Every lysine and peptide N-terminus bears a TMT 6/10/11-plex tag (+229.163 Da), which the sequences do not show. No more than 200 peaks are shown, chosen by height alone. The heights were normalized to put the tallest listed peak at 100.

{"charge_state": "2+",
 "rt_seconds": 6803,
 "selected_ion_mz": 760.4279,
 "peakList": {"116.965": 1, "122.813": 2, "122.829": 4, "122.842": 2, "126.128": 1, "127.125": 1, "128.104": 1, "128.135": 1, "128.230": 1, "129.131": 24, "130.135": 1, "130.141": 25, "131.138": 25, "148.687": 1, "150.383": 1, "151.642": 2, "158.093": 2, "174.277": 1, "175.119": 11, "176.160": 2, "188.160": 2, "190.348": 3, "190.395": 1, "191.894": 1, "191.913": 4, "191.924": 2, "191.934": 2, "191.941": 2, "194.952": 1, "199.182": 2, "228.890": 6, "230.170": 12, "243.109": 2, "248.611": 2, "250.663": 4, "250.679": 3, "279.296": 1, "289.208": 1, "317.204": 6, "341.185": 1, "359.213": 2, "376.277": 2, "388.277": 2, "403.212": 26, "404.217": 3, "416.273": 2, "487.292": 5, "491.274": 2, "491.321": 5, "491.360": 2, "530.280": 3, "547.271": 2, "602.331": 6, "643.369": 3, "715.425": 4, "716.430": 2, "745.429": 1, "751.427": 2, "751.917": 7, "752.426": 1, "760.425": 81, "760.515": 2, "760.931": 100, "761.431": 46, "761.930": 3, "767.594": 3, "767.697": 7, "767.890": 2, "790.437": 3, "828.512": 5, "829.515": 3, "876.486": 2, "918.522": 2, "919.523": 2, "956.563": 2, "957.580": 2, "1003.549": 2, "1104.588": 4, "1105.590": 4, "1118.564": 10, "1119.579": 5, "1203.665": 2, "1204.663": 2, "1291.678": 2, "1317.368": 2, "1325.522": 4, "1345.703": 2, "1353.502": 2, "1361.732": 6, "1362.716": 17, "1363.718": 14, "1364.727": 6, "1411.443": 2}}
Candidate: SVGELLQNQFR (prob. 0.99)
Mods: only the fixed ones | Elemental formula: C64[13C]4H111N18[15N]O20 | Precursor error: +3.6 ppm | Backbone bonds with an ion: 7 of 10 | Measured neutral mass: 1518.841 Da
Assigned peaks:
y1	175.119
y6++	403.212
y7	918.522
y9	1104.588
y10	1203.665
b1	317.204
b2	416.273
b4	602.331
b5	715.425
b6	828.512
b7	956.563
y1-NH3	158.093
y4-NH3	547.271
a1	289.208
a2	388.277
prec-H2O++	751.427
prec-NH3++	751.917
prec++	760.425
whole tag	230.170
reporter	126.128
reporter	127.125
reporter	128.135
reporter	129.131
reporter	130.135
reporter	130.141
reporter	131.138
b5 iso1	716.430
prec++ iso1	760.931
prec++ iso2	761.431
prec++ iso3	761.930
b6 iso1	829.515
y7 iso1	919.523
y9 iso1	1105.590
y10 iso1	1204.663

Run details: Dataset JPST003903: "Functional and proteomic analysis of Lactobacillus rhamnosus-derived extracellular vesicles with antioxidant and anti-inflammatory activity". The sample under study is from Lacticaseibacillus rhamnosus. Sample conditions: strain: BS-Pro-8 (KCTC 15876BP); material: bacterial vesicles (extracellular vesicles and cell-derived vesicles, pooled); method: TMT 6-plex, nano-LC C18, Orbitrap Exploris 480; tmt channels: extracellular vesicles and cell-derived vesicles. Digestion enzyme: trypsin. The fragments were produced by HCD.